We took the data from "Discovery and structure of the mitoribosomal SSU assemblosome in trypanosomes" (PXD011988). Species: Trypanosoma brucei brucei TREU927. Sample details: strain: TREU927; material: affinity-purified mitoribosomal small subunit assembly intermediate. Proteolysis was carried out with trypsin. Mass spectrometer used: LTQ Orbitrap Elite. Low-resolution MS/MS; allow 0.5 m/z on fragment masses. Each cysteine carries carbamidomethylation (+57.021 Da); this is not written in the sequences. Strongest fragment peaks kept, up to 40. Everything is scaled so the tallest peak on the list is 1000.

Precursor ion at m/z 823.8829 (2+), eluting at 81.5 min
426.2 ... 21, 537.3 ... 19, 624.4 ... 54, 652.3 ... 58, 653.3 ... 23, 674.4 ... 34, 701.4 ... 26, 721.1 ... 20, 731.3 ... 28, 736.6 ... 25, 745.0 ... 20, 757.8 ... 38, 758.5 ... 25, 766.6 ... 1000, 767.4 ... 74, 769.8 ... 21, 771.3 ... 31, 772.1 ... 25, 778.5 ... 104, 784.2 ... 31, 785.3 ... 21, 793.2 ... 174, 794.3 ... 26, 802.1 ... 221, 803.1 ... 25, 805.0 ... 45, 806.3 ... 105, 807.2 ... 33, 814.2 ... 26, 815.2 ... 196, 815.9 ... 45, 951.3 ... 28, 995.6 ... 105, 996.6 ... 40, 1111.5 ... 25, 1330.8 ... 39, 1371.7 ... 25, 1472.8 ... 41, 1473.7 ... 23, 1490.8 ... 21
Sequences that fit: no reliable match
Precursor neutral mass: 1645.751 Da